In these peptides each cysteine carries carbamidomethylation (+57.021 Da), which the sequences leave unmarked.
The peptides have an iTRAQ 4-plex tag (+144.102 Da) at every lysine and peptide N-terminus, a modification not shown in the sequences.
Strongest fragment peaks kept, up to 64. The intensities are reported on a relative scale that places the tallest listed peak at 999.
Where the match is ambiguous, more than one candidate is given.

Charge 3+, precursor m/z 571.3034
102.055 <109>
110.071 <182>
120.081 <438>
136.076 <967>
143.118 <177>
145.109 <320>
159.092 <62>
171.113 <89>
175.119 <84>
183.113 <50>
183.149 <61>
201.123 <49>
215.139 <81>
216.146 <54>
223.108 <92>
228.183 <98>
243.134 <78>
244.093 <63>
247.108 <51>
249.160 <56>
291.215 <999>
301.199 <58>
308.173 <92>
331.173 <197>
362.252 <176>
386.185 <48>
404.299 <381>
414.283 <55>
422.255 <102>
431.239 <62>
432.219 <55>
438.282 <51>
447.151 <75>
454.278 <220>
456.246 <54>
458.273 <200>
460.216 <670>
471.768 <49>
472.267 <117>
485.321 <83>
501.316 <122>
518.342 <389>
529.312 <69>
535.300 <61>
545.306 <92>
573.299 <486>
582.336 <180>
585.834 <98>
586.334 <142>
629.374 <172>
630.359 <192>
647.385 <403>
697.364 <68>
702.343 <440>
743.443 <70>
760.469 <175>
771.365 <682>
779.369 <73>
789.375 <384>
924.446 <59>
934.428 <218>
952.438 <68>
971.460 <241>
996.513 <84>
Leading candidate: ADEIESYLENLK
Match confidence: 99%
Modifications: only the fixed ones
Intensity explained: 67%
Bonds covered: 11 of 11
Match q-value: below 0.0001
Neutral mass: 1710.888 Da
Stretches of unproven order: none
Peak labels: 291.22 -> y1 +K, 404.30 -> y2 +L, 518.34 -> y3 +N, 647.39 -> y4 +E, 760.47 -> y5 +L, 216.15 -> b1 +A, 331.17 -> b2 +D, 460.22 -> b3 +E, 573.30 -> b4 +I, 702.34 -> b5 +E, 789.38 -> b6 +S, 952.44 -> b7 +Y, 501.32 -> y3-NH3, 629.37 -> y4-H2O, 630.36 -> y4-NH3, 743.44 -> y5-NH3, 771.37 -> b6-H2O, 934.43 -> b7-H2O, 432.22 -> a3, 545.31 -> a4, 924.45 -> a7, 215.14 -> int(EI-CO), 243.13 -> int(EI), 244.09 -> int(EN), 102.06 -> immonium E, 136.08 -> immonium Y, 145.11 -> tag ion

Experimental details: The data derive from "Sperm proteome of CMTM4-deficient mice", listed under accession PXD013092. Sample source (organism): Mus musculus. Protease: trypsin. Instrument used: Q Exactive.